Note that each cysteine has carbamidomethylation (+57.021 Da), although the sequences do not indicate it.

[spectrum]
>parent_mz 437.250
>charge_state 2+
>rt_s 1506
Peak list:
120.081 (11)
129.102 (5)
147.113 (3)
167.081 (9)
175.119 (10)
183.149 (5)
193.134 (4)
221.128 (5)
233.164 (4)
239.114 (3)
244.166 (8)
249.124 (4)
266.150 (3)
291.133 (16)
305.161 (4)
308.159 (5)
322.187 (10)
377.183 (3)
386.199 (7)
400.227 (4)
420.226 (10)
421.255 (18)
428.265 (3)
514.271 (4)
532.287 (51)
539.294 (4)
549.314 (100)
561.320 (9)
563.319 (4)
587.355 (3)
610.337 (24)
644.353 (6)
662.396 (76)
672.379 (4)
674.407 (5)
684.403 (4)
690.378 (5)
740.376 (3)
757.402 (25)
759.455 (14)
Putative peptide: NPLQVFR
Confidence: high
PTMs: none; Observed mass: 872.485 Da
Fragment assignments: 120.08 Imm-F | 175.12 y1 | 305.16 y2-NH3 | 308.16 b3-NH3 | 322.19 y2 | 421.26 y3 | 532.29 y4-NH3 | 549.31 y4 | 662.40 y5 | 759.46 y6

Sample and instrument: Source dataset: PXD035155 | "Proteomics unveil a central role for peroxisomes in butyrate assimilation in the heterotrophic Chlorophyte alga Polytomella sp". The sample originates from Polytomella sp. SAG 198.80. Conditions of this sample: strain: SAG 198.80; material: cells; medium: HAP medium with acetate (1 gC/L); time: exponential growth phase. The proteins had been digested by trypsin. Measurements were performed with Q Exactive HF as the instrument.